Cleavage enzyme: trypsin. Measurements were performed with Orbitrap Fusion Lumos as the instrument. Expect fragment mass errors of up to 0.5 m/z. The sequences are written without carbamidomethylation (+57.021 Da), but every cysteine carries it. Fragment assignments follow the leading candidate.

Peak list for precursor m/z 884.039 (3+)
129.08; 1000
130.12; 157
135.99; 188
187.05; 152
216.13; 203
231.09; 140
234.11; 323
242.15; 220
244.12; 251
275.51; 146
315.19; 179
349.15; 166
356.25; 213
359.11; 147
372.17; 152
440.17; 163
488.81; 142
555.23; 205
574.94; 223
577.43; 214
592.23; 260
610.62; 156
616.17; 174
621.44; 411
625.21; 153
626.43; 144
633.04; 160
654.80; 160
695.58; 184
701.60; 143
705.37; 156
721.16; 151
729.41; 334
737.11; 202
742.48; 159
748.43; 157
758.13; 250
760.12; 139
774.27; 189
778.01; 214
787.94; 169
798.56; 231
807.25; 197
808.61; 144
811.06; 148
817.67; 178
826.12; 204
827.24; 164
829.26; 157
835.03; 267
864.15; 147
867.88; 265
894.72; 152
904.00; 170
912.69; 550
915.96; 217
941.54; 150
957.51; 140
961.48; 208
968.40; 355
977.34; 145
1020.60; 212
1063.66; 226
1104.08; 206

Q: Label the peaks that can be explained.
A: 129.08 = y1-18; 912.69 = y15^2; 729.41 = b6; 234.11 = y2; 592.23 = y5; 242.15 = b2; 915.96 = b15^2; 356.25 = b3; 961.48 = y16^2; 216.13 = y2-18; 349.15 = y3; 721.16 = y6; 941.54 = b8

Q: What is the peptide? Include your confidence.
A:
1. IKNEDEPDDS(ph)NHLNEVENEDSK: 0.99

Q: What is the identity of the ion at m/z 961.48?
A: That's y16^2 at m/z 961.48, in other words the last 16 residues (PDDSNHLNEVENEDSK), charge 2+.

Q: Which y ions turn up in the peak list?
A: y2, y3, y5, y6, y15 and y16.

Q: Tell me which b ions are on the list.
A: b2, b3, b6, b8 and b15.

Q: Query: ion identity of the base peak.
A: The signal at m/z 129.08 corresponds to y1-18, namely the last residue (K), charge 1+ after loss of water.